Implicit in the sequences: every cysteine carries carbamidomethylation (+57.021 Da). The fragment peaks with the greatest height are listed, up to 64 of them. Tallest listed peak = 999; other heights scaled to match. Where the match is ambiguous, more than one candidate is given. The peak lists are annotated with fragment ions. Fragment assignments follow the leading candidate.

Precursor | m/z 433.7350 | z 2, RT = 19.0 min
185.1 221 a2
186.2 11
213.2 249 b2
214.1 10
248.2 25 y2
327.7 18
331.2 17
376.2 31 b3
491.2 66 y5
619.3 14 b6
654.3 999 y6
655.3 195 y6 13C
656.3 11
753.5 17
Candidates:
1. LVYGGETK - confident
Mass error: +1.1 ppm | Cleavages seen: 3 of 7 | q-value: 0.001 | Species: Homo sapiens | Precursor neutral mass: 865.455 Da

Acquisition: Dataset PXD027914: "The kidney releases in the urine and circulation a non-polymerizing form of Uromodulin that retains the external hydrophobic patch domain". Biological source: Homo sapiens. Sample details: method: Orbitrap Fusion Lumos, trypsin digest, CID. Enzyme: trypsin. Fragment ions were generated by CID. Fragment tolerance: 0.5 m/z.